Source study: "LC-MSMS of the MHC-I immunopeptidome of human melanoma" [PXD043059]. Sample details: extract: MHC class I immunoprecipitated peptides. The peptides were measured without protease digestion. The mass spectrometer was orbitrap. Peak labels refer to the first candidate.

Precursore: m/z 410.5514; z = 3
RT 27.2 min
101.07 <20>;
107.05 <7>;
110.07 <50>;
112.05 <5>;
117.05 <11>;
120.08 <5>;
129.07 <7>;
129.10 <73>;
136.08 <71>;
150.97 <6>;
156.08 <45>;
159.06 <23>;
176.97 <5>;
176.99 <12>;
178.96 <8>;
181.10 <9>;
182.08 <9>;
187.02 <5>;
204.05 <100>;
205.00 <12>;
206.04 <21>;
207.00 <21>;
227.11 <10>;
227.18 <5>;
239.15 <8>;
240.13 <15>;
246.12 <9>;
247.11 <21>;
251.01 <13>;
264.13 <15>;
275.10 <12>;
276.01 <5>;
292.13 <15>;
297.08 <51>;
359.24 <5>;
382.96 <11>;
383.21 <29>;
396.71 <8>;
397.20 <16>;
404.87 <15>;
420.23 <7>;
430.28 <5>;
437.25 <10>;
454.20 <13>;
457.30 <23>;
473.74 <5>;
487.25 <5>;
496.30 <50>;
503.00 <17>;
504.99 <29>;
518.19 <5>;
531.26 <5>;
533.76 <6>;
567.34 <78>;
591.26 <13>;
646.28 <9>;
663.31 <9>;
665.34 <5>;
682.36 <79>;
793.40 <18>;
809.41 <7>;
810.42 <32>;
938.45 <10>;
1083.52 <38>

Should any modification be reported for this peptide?
None.

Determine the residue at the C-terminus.
H = histidine.

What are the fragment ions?
156.08: y1, 227.11: y2, 383.21: y3, 496.30: y4, 567.34: y5, 682.36: y6, 810.42: y7, 487.25: y8^2, 420.23: b3, 663.31: b5, 665.34: y6-NH3, 793.40: y7-NH3, 396.71: y7-H2O^2, 397.20: y7-NH3^2, 1083.52: y9-H2O, 239.15: b2-H2O, 240.13: b2-NH3, 120.08: b2-H2O^2, 531.26: b4-NH3, 646.28: b5-NH3, 404.87: precursor-NH3^3, 264.13: internal-QY-CO, 292.13: internal-QY, 101.07: imm Q, 110.07: imm H, 136.08: imm Y

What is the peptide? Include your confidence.
  KQYQDAIRAH, 99%

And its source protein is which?
Coiled-coil and C2 domain-containing protein 1A (CC2D1A, Q6P1N0), residues 383 to 392; the same sequence is also encoded elsewhere (other genes: 1).

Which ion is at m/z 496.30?
m/z 496.30 is assigned as y4, that is, the last 4 residues (IRAH), charge 1+.

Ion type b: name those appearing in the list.
b3 and b5.